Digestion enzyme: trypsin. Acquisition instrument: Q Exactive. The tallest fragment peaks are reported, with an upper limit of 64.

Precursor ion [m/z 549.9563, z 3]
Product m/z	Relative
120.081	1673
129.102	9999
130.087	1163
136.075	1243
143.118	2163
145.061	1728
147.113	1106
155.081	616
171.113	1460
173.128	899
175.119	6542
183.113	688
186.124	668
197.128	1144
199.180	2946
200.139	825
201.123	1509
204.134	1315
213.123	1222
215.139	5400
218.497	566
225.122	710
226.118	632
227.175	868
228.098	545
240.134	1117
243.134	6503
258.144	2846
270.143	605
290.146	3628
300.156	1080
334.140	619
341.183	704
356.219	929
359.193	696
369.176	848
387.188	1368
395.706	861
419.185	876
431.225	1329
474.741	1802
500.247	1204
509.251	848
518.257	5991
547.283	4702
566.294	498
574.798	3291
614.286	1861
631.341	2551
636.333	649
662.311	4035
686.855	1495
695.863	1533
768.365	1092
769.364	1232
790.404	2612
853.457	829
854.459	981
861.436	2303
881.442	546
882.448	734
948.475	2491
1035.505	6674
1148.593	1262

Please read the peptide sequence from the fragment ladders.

Precursor neutral mass is 1646.847 Da (m/z 549.9563, charge state 3+).

With water plus a proton (19.018) as the starting point, the y ladder from the C-terminus reads:
y1 175.119: +156.101 = R
y2 290.146: +115.027 = D
y3 419.185: +129.039 = E
y4 547.283: +128.098 = K
y5 662.311: +115.028 = D
y6 790.404: +128.093 = K
y7 861.436: +71.032 = A
y8 948.475: +87.039 = S
y9 1035.505: +87.030 = S
y10 1148.593: +113.088 = L/I
Gap from the last y ion to MH+: 499.26 = residues not identified by this step

b ladder from the N-terminus, baseline proton = 1.007:
b2 145.061: +144.054 = tentatively G + S, order unknown
b3 258.144: +113.083 = L/I
b4 387.188: +129.044 = E

Across the two ladders, b 387.188 to the complement of y 1148.593: 113.08 = L/I

What the steps support is {144.054}LELLSSAKDKEDR; they leave the rest open. Mass does not tell L from I, so L stands for either.

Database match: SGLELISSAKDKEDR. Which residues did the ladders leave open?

- SG: calculated 144.053, observed 144.054
Its calculated mass is 1646.848 Da, and the precursor gives 1646.847.

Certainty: firm, 99%
Fragment annotation: int(GL-CO) (143.118), b2 (145.061), int(GL) (171.113), int(IS-CO) (173.128), y1 (175.119), int(IS-H2O) (183.113), int(LI-CO) (199.180), int(AK) (200.139), int(IS) (201.123), int(LE-CO) (215.139), int(LE-H2O) (225.122), int(LI) (227.175), b3-H2O (240.134), int(LE) (243.134), b3 (258.144), y2 (290.146), int(GLE) (300.156), int(LEL) (356.219), a4 (359.193), b4-H2O (369.176), b4 (387.188), y6(2+) (395.706), y3 (419.185), y7(2+) (431.225), y8(2+) (474.741), y9-H2O(2+) (509.251), y9(2+) (518.257), y4 (547.283), y10(2+) (574.798), y11(2+) (631.341), y5 (662.311), y12-H2O(2+) (686.855), y12(2+) (695.863), y6 (790.404), y7 (861.436), y8 (948.475), y9 (1035.505), y10 (1148.593)